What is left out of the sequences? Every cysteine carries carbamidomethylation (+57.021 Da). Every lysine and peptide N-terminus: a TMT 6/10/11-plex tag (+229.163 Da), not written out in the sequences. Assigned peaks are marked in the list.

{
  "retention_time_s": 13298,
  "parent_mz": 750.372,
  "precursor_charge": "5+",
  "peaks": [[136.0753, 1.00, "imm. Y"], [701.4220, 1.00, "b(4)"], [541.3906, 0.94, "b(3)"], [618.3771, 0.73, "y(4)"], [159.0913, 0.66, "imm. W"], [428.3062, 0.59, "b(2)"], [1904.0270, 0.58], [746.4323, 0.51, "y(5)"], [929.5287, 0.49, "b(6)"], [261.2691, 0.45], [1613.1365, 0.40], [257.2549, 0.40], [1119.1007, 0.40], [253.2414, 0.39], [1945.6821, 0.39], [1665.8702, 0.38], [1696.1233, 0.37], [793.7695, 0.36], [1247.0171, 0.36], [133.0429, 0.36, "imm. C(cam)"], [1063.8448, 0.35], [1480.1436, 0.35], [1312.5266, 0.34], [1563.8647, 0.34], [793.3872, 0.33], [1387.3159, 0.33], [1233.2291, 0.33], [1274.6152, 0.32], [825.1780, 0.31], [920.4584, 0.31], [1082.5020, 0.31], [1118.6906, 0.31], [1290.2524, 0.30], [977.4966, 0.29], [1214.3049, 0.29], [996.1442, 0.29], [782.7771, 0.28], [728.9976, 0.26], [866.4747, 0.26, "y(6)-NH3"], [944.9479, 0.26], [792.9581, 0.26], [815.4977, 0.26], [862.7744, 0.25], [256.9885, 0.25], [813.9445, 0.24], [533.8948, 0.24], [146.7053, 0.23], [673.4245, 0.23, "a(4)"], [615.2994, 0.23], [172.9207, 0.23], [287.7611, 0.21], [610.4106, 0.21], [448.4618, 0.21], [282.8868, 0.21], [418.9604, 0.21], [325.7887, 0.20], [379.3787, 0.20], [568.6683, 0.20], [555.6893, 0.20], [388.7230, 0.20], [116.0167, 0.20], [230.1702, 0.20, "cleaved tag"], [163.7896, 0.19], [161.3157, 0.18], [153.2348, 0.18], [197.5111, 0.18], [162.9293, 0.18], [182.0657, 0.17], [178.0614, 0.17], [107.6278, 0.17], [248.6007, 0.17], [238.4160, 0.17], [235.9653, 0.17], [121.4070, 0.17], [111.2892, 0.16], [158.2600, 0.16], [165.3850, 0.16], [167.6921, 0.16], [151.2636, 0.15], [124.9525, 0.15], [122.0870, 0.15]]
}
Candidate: VVICLDGSQYAEDAYNWYVQNFHQAGNK (tentative, 60%)
Observed mass: 3746.824 Da

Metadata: Material from Mytilus galloprovincialis was analysed. Sample conditions: run type: fraction series; material: gills; mixed conditions: control, solvent control (acetone) and TDCPP 10 µg/L at 7 and 28 days; extract: high pH reversed-phase peptide fraction; fraction: fraction 7. For digestion, trypsin was used. Run on LTQ Orbitrap Elite.